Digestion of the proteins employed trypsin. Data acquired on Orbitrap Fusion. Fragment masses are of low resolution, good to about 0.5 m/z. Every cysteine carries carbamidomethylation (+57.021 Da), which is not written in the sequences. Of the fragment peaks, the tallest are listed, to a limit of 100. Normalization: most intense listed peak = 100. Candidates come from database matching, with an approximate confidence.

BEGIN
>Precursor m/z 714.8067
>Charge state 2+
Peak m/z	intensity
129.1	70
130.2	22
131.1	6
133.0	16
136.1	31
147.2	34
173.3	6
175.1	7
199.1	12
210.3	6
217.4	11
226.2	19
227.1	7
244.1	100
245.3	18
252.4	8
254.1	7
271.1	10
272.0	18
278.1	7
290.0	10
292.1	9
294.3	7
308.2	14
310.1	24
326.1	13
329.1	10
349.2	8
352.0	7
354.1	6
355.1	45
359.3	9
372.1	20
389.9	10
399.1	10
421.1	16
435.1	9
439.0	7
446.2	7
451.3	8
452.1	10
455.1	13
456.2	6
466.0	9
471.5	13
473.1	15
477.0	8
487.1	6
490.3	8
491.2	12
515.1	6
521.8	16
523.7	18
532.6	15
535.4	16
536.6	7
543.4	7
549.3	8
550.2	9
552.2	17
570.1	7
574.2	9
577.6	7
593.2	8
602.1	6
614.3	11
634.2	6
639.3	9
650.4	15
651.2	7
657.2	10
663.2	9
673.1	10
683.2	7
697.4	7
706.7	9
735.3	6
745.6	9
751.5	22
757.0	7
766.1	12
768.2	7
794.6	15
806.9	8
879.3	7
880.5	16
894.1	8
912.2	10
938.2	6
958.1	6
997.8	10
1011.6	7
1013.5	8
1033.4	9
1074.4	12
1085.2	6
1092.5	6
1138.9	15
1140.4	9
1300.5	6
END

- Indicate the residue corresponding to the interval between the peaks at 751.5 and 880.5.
  The spacing comes out at 129.0. That corresponds to glutamate (E), residue mass 129.0.

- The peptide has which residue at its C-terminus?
  Lysine, i.e. K.

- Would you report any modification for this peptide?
  No modification to report.

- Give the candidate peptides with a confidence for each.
    KCEMETDYQPK, 99%

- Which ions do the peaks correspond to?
  147.2 → y1
244.1 → y2
535.4 → y4
650.4 → y5
751.5 → y6
880.5 → y7
1011.6 → y8
1140.4 → y9
1300.5 → y10
549.3 → b4
129.1 → y1-H2O
226.2 → y2-H2O
271.1 → b2-H2O
136.1 → Y immonium

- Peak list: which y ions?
  y1, y2, y4, y5, y6, y7, y8, y9 and y10.

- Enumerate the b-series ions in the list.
  b4.

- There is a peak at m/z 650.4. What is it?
  mz=650.4; ion=y5; description=the last 5 residues (DYQPK), charge 1+